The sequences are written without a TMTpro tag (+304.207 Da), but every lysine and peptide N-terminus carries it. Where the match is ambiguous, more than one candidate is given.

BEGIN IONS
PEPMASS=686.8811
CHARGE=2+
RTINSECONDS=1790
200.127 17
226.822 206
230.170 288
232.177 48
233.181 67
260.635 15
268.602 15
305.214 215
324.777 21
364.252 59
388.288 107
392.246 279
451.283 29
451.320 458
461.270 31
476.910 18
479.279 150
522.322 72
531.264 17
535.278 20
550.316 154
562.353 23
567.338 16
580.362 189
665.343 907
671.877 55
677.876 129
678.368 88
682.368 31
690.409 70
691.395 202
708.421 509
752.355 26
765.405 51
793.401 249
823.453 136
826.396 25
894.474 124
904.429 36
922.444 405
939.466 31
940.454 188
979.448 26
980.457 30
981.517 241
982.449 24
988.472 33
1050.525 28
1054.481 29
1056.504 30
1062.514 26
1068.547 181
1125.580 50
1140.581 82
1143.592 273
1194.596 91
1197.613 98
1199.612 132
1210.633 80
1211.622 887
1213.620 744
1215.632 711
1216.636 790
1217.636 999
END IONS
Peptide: SSADQEK, probability 0.99
Molecular formula: C45[13C]14H99N11[15N]4O21
Calculated mass: 1371.7491 Da
Error: -1.1 ppm
Cleavages seen: 6 of 6
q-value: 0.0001
Protein: Elongation factor G 1 (fusA1, Q6MJ13)
Protein positions: 422-428
Ions assigned:
cleaved tag	305.214
a1	364.252
b1	392.246
a2	451.283
y1	451.320
b2-H2O	461.270
b2	479.279
a3	522.322
b3	550.316
y2-H2O	562.353
y2	580.362
b4	665.343
parent-H2O^2	677.876
parent-NH3^2	678.368
y3-H2O	690.409
y3-NH3	691.395
y3	708.421
a5	765.405
b5	793.401
y4	823.453
b6-H2O	904.429
b6	922.444
y6	981.517

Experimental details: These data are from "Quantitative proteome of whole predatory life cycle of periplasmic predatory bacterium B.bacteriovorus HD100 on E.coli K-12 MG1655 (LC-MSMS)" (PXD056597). The material is from Bdellovibrio bacteriovorus HD100. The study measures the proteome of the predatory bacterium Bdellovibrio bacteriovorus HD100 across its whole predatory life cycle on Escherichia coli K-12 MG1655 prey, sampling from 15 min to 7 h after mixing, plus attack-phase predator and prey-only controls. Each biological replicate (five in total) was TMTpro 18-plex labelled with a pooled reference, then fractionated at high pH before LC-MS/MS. Sample conditions: strain: HD100 and K-12 MG1655; material: cell pellet; genotype: wild type; medium: Ca/HEPES buffer. Digestion: trypsin. Instrument used: Orbitrap Fusion Lumos.